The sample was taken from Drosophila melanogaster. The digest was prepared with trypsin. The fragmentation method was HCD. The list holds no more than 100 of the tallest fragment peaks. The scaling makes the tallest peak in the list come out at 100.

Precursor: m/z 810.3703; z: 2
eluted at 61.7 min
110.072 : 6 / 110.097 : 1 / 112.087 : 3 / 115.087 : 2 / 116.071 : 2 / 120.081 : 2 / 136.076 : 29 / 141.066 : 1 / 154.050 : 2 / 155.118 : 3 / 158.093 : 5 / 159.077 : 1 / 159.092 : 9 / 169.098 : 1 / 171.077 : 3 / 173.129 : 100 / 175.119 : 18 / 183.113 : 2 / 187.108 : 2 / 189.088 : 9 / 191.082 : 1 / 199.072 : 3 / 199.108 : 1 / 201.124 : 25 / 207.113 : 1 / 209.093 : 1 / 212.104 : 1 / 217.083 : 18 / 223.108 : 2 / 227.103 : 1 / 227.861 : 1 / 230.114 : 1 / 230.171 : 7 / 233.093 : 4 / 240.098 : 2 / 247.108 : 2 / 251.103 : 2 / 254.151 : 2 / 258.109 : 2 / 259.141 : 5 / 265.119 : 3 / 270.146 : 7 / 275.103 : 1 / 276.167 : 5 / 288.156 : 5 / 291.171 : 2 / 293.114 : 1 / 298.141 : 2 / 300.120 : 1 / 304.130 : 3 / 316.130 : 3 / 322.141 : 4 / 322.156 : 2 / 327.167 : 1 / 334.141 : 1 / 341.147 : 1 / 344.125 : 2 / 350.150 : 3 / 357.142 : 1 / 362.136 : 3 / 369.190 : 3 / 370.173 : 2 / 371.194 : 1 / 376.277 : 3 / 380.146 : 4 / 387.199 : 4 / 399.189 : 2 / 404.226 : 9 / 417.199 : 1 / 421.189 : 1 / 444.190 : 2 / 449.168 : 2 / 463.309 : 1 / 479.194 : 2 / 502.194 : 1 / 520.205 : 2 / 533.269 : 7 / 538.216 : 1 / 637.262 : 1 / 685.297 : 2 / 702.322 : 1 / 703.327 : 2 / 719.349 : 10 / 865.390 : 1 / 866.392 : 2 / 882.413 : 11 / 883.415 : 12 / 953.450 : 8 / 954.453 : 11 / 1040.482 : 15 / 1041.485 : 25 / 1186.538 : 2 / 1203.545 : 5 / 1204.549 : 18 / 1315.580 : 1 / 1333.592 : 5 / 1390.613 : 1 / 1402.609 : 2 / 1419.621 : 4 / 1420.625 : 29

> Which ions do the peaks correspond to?
  173.129 a2+
  136.076 Imm-Y
  201.124 b2+
  175.119 y1+
  217.083 int(SE)
  1040.482 y8+
  882.413 y6+
  719.349 y5+
  189.088 int(SE-CO)
  404.226 y3+
  159.092 Imm-W
  953.450 y7+
  533.269 y4+
  270.146 b3-H2O+
  1203.545 y9+
  288.156 b3+
  276.167 y2+
  158.093 y1-NH3+
  259.141 y2-NH3+
  387.199 y3-NH3+
  233.093 int(YS-H2O)
  380.146 int(SEY)
  1419.621 y11+
  322.141 int(YSA)
  316.130 int(WE)
  362.136 int(SEY-H2O)
  304.130 int(YSA-H2O)
  350.150 int(YW)
  112.087 Imm-R-NH3
  265.119 int(EY-CO)
  199.072 int(SE-H2O)
  479.194 int(YWE)
  187.108 int(VS)
  251.103 int(YS)
  183.113 b2-H2O+
  399.189 b4-H2O+
  444.190 int(WEQ)
  322.156 int(YW-CO)
  240.098 int(EQ-H2O)
  258.109 int(EQ)
  223.108 int(YS-CO)
  169.098 int(VS-H2O)
  159.077 int(SA)
  702.322 y5-NH3+
  417.199 b4+
  212.104 int(QT-H2O)
  865.390 y6-NH3+
  293.114 int(EY)
  230.114 int(QT)
  141.066 int(SA-H2O)
  275.103 int(EY-H2O)
  421.189 int(AYW)

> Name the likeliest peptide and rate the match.
TVSEYSAYWEQTR
Probability correct: 99%

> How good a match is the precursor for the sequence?
Theoretical m/z 810.3705; mass error -0.2 ppm.